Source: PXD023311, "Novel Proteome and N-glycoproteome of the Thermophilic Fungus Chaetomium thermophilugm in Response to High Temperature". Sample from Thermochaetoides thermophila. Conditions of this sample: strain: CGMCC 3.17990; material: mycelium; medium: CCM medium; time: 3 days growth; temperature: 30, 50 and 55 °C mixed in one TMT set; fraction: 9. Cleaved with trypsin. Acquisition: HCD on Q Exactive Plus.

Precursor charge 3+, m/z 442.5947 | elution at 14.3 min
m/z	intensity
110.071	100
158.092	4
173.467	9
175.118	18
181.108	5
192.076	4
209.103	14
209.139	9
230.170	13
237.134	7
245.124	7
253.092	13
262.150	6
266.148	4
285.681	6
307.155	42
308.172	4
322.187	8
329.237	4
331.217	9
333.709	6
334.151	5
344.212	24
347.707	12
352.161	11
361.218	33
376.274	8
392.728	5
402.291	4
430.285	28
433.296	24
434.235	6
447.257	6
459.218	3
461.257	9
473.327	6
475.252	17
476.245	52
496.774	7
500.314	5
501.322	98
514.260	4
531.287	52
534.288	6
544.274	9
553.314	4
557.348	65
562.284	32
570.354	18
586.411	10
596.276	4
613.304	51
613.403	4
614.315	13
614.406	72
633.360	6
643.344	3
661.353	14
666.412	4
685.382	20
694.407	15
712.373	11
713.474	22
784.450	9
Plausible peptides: {"(tmt)-TVALVHDVSR": 0.99}
Modifications: a TMT 6/10/11-plex tag on the N-terminus | Calculated mass: 1324.7666 Da | Precursor error: -3.3 ppm | Explained intensity: 58% | Bonds covered: 9 of 9 | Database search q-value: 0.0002 | Protein match: Eukaryotic translation initiation factor 3 subunit H (CTHT_0031570, G0S4M8) | Residues: 336-345 | Protein's organism: Chaetomium thermophilum | Observed mass: 1324.762 Da
Interpreted peaks: imm H at 110.071 | y(1)-NH3 at 158.092 | y(1) at 175.118 | int(VH-CO) at 209.139 | whole tag at 230.170 | int(VH) at 237.134 | y(2)-NH3 at 245.124 | int(HD) at 253.092 | y(2) at 262.150 | y(5) 2+ at 307.155 | b(1) at 331.217 | int(VHD) at 352.161 | y(3) at 361.218 | a(2) at 402.291 | b(2) at 430.285 | y(4)-NH3 at 459.218 | a(3) at 473.327 | y(4) at 476.245 | b(3) at 501.322 | a(4) at 586.411 | y(5)-NH3 at 596.276 | y(5) at 613.304 | b(4) at 614.406 | y(6) at 712.373 | b(5) at 713.474